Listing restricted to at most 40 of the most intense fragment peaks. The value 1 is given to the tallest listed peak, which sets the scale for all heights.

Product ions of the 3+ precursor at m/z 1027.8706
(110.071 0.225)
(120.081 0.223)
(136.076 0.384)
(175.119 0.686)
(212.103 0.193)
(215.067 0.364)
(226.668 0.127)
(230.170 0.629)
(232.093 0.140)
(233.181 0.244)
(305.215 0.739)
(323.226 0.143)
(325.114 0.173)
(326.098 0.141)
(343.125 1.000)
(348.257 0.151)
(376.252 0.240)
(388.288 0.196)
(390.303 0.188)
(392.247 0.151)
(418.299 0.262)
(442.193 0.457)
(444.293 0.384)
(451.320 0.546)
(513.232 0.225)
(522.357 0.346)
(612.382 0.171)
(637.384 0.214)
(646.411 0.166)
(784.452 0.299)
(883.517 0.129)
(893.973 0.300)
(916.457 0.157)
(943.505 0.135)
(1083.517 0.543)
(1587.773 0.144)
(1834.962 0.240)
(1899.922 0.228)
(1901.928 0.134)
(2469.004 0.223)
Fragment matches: y1+ 175.119 | y9+ 1083.517 | y13+ 1587.773 | b1+ 418.299 | b3+ 646.411 | b10++ 893.973 | b11++ 943.505 | a1+ 390.303 | immonium F 120.081 | immonium Y 136.076 | tag ion 305.215
Shortlist:
  (tmtpro)-IIDK(tmtpro)EGDDYEVIPNSNFYVSR [good]
Calculated mass: 3080.5952 Da
Precursor error: -1.7 ppm
Explained intensity: 32%
Cleavages seen: 7 of 20
Protein match: Structural maintenance of chromosomes protein 4 (SMC4, Q9NTJ3)
Position in protein: 167-187
Species: Homo sapiens

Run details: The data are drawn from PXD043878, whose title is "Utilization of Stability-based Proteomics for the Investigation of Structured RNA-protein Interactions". The material is from Homo sapiens. The sample: strain: LNCaP; material: nuclear lysate. Digestion was done with trypsin. Mass spectrometer: Orbitrap Exploris 480. Fragmentation method: HCD.